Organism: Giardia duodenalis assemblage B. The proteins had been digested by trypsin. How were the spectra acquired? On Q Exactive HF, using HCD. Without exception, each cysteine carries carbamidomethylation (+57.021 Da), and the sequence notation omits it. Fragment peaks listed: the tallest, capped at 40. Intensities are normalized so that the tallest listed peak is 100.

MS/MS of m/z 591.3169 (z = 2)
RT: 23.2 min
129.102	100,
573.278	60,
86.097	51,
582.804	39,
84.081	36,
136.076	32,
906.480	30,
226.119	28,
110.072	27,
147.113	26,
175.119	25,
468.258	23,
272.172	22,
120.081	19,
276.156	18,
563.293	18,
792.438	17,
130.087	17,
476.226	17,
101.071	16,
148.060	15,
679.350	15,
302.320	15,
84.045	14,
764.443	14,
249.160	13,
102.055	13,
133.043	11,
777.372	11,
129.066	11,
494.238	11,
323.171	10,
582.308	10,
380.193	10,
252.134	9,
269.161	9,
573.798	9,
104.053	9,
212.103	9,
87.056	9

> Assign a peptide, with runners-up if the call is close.
[-17.0265]-QSLRPNLNKE, 99%

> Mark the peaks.
86.097: immonium L/I
582.804: precursor-NH3++
84.081: immonium K-NH3
906.480: b8
468.258: b4
276.156: y2
792.438: b7
101.071: immonium Q
148.060: y1
679.350: b6
84.045: a1
764.443: a7
102.055: immonium E
582.308: precursor-H2O++
87.056: immonium N

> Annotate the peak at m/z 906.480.
The ion observed at m/z 906.480 is b8. It represents the first 8 residues (QSLRPNLN), charge 1+.

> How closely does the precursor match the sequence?
Error -0.7 ppm vs. calculated m/z 591.3173.

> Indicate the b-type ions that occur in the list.
b4, b6, b7 and b8.